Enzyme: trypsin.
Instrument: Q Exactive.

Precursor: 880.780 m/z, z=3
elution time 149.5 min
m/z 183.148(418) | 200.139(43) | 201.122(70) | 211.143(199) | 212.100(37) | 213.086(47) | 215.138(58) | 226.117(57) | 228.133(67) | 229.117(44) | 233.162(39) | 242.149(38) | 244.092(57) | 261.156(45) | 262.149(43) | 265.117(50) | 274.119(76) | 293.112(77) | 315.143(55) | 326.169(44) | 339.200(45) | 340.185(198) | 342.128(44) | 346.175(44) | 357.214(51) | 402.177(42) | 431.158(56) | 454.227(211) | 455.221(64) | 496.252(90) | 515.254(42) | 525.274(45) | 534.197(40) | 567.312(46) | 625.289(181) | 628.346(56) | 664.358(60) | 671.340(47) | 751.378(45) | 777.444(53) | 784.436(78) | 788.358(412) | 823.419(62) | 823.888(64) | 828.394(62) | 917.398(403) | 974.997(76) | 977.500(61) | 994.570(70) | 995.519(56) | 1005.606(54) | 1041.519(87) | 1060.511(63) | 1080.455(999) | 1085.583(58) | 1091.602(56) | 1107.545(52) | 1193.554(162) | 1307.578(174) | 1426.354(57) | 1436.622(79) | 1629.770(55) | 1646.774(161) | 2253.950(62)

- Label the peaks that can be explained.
  * 262.149 = y2
* 496.252 = y4
* 625.289 = y5
* 788.358 = y6
* 917.398 = y7
* 1080.455 = y8
* 1193.554 = y9
* 1307.578 = y10
* 1436.622 = y11
* 1646.774 = y13
* 823.888 = y13 2+
* 357.214 = b4
* 671.340 = b6
* 784.436 = b7
* 994.570 = b9
* 1629.770 = y13-NH3
* 339.200 = b4-H2O
* 525.274 = b5-H2O
* 183.148 = int(LP-CO)
* 200.139 = int(NI-CO)
* 201.122 = int(IS)
* 211.143 = int(LP)
* 228.133 = int(NI)
* 242.149 = int(QL)
* 244.092 = int(EN)
* 265.117 = int(YE-CO)
* 274.119 = int(SW)
* 293.112 = int(YE)
* 315.143 = int(WQ)
* 340.185 = int(PLE)
* 402.177 = int(SWQ)
* 454.227 = int(PLEN)
* 567.312 = int(PLENI)

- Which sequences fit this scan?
  GVISWQLPLPLENIYEYEYASR
Probability: 99%

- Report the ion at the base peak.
  You are looking at y8 at m/z 1080.455, which corresponds to the last 8 residues (YEYEYASR), charge 1+.